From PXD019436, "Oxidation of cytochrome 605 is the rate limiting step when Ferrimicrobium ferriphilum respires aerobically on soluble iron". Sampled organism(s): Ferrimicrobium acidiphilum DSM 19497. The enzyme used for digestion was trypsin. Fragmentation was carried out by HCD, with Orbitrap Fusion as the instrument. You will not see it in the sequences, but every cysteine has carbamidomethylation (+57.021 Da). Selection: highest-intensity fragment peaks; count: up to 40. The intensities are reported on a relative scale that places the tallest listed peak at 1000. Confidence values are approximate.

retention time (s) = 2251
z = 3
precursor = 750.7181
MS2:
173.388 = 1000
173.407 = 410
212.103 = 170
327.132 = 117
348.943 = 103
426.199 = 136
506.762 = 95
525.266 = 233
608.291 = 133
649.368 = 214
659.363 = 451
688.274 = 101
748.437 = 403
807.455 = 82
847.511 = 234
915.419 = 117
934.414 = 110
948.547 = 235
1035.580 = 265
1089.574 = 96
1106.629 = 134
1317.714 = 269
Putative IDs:
1. PDNVVSYSAPNASTVVFQLNK | 0.99
PTMs: none; Formula: C100H156N26O33; Bonds covered: 10 of 20; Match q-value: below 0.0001; From protein: Periplasmic oligopeptide-binding protein (oppA, A0A0D8FXN5); Location: 170-190; Neutral mass: 2249.132 Da
Labelled peaks:
mz,ion
659.363,y(12)^2
748.437,y(6)
1317.714,y(12)
1035.580,y(9)
948.547,y(8)
847.511,y(7)
525.266,b(5)
649.368,y(5)
212.103,internal PN
426.199,b(4)
1106.629,y(10)
915.419,b(9)-18
327.132,b(3)
1089.574,y(10)-17